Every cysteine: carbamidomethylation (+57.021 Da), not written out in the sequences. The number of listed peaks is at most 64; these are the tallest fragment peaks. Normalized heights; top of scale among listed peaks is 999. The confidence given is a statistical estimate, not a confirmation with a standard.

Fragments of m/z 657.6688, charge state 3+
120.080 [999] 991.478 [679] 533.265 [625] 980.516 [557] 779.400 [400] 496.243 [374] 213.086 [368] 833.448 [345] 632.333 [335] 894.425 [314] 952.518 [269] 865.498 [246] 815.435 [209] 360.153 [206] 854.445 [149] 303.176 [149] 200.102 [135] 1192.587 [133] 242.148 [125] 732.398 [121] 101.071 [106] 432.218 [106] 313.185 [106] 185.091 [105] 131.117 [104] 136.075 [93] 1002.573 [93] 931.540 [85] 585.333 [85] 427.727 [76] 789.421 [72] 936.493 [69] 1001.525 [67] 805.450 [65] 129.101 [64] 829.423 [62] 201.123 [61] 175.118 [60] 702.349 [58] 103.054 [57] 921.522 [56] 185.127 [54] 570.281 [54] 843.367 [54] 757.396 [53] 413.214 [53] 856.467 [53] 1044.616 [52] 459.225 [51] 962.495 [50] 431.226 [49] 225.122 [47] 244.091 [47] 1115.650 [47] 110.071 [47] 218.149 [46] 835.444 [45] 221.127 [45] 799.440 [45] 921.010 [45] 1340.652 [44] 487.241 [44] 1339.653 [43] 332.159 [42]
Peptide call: ISRVEFTFPDFVTEGAR - 99%
Calculated monoisotopic mass: 1969.9898 Da
Precursor mass error: -2.6 ppm
Explained intensity: 71%
Bond coverage: 12 of 16
Source protein: Aurora kinase A (AURKA, O14965)
Species: Homo sapiens
Measured neutral mass: 1969.985 Da
Ions assigned:
- immonium F, 120.080
- y1, 175.118
- int PD-CO, 185.091
- b2, 201.123
- int PD, 213.086
- y3, 303.176
- int FPD, 360.153
- y4, 432.218
- int PDFV, 459.225
- y9-H2O(2+), 487.241
- y9(2+), 496.243
- y5, 533.265
- b5, 585.333
- y6, 632.333
- b6, 732.398
- y7, 779.400
- a7, 805.450
- b7-H2O, 815.435
- b7, 833.448
- y8, 894.425
- a8, 952.518
- b8, 980.516
- y9, 991.478
- b10, 1192.587
- b11, 1339.653
- b11 13C, 1340.652

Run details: Material from Homo sapiens was analysed. Protease for the digest: trypsin. Frag. method: HCD.